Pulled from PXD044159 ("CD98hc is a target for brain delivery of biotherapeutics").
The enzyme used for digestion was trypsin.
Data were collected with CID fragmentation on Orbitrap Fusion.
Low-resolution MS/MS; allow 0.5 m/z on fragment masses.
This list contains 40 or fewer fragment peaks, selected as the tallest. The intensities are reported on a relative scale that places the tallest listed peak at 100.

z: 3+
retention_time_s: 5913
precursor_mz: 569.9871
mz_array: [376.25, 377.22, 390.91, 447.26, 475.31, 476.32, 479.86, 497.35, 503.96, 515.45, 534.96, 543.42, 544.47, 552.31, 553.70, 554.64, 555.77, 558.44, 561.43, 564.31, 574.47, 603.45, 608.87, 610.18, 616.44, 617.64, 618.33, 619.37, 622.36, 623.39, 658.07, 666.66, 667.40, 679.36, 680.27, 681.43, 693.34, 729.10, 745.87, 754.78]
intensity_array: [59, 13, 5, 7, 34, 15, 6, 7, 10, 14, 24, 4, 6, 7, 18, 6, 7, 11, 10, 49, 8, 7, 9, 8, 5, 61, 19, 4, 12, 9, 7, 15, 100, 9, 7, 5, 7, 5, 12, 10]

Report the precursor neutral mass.
1706.939 Da, obtained as 3 × (m/z − 1.00728).

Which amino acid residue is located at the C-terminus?
That is lysine (K).

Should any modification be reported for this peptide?
Yes. What should be reported: a TMT 6/10/11-plex tag on K16.

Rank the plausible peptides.
* TVEGAGSIAAATGFVK(tmt), almost certain

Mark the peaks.
617.64 → b14++
376.25 → y1+
564.31 → precursor-H2O+++
475.31 → y2+
534.96 → b13-H2O++
553.70 → y9++
476.32 → y2+ iso1
515.45 → b12++
377.22 → y1+ iso1
622.36 → y3+
754.78 → y14++
679.36 → y4+

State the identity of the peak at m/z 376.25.
m/z 376.25 is due to y1+, that is, the last residue (K), charge 1+.

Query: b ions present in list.
b12 and b14.

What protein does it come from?
Alpha-synuclein (SNCA, P37840), residues 81 to 96.